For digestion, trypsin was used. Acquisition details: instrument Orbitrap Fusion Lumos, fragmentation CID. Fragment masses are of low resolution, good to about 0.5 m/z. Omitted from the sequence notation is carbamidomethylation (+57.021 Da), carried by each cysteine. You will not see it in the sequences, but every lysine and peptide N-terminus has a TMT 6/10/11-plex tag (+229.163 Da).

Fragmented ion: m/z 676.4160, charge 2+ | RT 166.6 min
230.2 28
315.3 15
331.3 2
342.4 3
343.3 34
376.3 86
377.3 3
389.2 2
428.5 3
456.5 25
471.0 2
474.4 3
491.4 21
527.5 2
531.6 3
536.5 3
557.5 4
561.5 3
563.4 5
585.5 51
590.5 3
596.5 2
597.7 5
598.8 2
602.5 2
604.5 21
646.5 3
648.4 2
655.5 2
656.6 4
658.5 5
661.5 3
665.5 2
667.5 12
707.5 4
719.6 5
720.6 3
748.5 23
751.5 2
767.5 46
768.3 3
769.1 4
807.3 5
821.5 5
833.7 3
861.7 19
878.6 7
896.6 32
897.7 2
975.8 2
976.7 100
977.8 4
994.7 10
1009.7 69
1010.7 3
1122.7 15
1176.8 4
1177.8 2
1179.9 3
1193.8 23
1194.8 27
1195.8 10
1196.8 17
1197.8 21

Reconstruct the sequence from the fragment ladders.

Precursor m/z = 676.4160, charge = 2+, neutral mass = 1350.817 Da.

With water plus a proton (19.018) as the starting point, the y ladder from the C-terminus reads:
y1 376.3: +357.3 = K(+229.16)
y2 491.4: +115.1 = D
y3 604.5: +113.1 = L/I
y4 767.5: +163.0 = Y
y5 896.6: +129.1 = E
y6 1009.7: +113.1 = L/I
What is left from the last y ion to MH+: 342.1 = L/I with the terminal +229.16

From the N-terminus, the b series, with one proton (1.007) as its origin:
b1 343.3: +342.3 = L/I with the terminal +229.16
b2 456.5: +113.2 = L/I
b3 585.5: +129.0 = E
b4 748.5: +163.0 = Y
b5 861.7: +113.2 = L/I
b6 976.7: +115.0 = D
Last b ion to whole peptide (MH+, less water): 357.1 = K(+229.16)

For the matched peptide, ILEYLDK, the calculated mass is 1350.816 Da. Telling L from I takes more than these masses.

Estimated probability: 99%
Annotation: b(6) (976.7), y(1) (376.3), y(6) (1009.7), b(3) (585.5), y(4) (767.5), b(1) (343.3), y(5) (896.6), b(2) (456.5), b(4) (748.5), y(2) (491.4), y(3) (604.5), b(5) (861.7), a(1) (315.3), precursor-H2O^2 (667.5), y(5)-H2O (878.6), a(3) (557.5), b(6)+i (977.8), y(6)+i (1010.7), y(2)-NH3 (474.4), a(2) (428.5), y(1)+i (377.3), y(5)+i (897.7)